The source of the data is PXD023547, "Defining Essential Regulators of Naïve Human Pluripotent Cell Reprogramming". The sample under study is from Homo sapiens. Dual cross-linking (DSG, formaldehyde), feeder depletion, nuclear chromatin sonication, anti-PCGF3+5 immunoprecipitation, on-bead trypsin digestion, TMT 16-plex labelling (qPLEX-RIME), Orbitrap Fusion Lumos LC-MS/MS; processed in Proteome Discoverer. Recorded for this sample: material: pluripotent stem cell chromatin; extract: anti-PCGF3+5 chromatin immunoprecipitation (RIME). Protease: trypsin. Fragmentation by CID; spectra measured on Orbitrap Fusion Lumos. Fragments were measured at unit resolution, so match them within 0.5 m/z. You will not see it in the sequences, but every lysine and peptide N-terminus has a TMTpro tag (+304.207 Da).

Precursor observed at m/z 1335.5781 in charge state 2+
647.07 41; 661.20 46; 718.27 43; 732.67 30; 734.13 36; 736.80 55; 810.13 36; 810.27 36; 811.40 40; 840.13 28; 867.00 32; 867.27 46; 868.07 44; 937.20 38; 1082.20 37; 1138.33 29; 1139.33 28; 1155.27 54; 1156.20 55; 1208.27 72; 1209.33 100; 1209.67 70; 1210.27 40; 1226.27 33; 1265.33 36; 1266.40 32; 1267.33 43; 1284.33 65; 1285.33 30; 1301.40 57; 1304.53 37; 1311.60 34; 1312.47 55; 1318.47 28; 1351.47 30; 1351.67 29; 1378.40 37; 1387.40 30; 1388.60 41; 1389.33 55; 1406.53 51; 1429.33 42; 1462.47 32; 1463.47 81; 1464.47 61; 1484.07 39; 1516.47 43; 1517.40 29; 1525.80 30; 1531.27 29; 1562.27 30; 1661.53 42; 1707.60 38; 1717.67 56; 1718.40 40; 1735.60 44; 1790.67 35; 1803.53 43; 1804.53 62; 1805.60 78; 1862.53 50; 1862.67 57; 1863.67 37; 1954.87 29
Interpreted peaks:
661.20 y9+
718.27 y10+
1082.20 y14+
1208.27 y16+
1265.33 y17+
1803.53 y23+
647.07 b6+
810.27 b7+
867.27 b8+
1155.27 b12+
1462.47 b15+
1531.27 b16+
1138.33 b12-NH3+
1387.40 b14-H2O+
1266.40 y17+ isotope
Proposed peptide: GGGGGGYGSGGSSYGS[Dehydrated]GGGSYGSGGGGGGGR, probability 20%; or GGGGGGYGSGGSS[Dehydrated]YGSGGGSYGSGGGGGGGR, probability 10%; or GGGGGGYGS[Dehydrated]GGSSYGSGGGSYGSGGGGGGGR, probability 5%
Too few site-determining ions to place the modification firmly.
Precursor neutral mass: 2669.142 Da